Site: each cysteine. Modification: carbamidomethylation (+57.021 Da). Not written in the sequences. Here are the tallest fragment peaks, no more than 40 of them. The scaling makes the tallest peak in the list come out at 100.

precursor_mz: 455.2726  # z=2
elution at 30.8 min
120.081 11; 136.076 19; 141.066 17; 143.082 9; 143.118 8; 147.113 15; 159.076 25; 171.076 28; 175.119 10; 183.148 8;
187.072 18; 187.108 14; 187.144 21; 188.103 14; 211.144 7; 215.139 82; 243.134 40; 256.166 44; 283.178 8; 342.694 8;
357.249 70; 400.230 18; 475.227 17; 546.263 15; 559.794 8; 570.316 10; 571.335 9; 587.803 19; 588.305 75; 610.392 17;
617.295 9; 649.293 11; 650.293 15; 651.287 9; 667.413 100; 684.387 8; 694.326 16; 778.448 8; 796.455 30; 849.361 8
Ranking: {"LEGPGVPIK": "99%"}
PTMs: none; Formula: C42H72N10O12; Error: -2.7 ppm; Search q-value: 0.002; Species: Rattus norvegicus; Peptide ends: one end was not made by the enzyme; Stretches of unproven order: P4-V6, P7-I8
Peaks accounted for: y1 = 147.113; y3 = 357.249; y6 = 610.392; y7 = 667.413; y8 = 796.455; b2 = 243.134; y8-18 = 778.448; a2 = 215.139; internal EG-28 = 159.076; internal PI-28 = 183.148; internal EG = 187.072; internal PI = 211.144

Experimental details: This one is from Rattus norvegicus. Sample conditions: material: decellularized polycaprolactone fiber reinforced biotube. Proteins were cut into peptides with trypsin. Precursors were fragmented using HCD; instrument: Orbitrap Fusion.